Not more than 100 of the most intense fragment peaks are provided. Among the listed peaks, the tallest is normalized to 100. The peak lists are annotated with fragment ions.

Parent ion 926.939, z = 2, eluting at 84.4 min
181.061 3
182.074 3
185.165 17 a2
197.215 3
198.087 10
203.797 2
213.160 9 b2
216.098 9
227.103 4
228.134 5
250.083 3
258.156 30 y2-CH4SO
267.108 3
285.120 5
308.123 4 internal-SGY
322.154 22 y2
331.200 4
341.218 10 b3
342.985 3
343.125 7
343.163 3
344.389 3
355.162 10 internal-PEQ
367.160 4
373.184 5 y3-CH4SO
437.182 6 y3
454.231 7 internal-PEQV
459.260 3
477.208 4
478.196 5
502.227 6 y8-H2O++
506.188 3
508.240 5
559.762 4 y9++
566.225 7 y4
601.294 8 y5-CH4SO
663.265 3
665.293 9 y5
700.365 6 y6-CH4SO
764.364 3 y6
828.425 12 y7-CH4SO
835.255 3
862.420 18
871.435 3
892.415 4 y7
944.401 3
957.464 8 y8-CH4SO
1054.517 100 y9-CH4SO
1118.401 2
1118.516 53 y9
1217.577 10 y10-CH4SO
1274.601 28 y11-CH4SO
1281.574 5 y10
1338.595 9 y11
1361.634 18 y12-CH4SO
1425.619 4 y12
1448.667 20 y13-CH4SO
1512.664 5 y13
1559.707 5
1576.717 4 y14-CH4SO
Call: LVQSSGYPEQVVEDM[Oxidation]R 99%
Mods: oxidation on M15; Elemental formula: C78H125N21O29S; Monoisotopic mass: 1851.8673 Da; Taxon: Chlorobaculum tepidum

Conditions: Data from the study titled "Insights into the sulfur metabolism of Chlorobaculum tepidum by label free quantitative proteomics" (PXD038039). The sample is from Chlorobaculum tepidum TLS. The sample: material: whole cell lysate; time: 40 hours post incubation. Digested with trypsin. Fragmentation was carried out by HCD.